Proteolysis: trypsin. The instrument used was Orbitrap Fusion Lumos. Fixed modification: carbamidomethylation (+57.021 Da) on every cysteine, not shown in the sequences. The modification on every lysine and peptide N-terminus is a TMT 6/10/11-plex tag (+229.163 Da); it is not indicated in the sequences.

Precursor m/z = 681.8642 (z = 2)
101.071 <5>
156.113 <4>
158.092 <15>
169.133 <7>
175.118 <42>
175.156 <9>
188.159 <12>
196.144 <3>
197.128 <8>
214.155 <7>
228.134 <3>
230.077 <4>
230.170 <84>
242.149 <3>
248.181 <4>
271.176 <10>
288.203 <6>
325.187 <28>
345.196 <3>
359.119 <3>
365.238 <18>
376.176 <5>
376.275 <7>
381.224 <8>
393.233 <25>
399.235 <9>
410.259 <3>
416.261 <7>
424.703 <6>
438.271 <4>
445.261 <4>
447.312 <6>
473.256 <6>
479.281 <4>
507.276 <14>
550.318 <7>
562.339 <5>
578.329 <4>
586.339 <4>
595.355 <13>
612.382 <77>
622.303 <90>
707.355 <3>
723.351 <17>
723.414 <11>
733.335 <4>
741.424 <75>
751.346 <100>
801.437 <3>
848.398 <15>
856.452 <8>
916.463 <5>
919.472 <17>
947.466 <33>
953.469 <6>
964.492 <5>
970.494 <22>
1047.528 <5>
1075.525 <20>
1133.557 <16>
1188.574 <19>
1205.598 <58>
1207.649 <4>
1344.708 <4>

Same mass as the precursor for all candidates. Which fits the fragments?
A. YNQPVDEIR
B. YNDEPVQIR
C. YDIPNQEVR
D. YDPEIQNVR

Best fit: B
The number of matched b and y ions is 7 for A, 14 for B, 3 for C and 3 for D.

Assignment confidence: firm, 99%
Ion assignments: b4 751.35, b3 622.30, cleaved tag 230.17, y5 612.38, y6 741.42, y1 175.12, b6 947.47, int. PVQ 325.19, b1 393.23, y8 970.49, b7 1075.53, a1 365.24, a4 723.35, a6 919.47, b5 848.40, y1-NH3 158.09, b2 507.28, y5-NH3 595.36, y6-H2O 723.41, y2-NH3 271.18, y3-NH3 399.24, int. PV 197.13, y7 856.45, int. PV-CO 169.13, y3 416.26, int. QI-CO 214.16, y8-NH3 953.47, y2 288.20, immonium Q 101.07, a7 1047.53, int. PVQI 438.27, a2 479.28, b4-H2O 733.34, int. ND 230.08, int. VQ 228.13, int. QI 242.15, int. NDE 359.12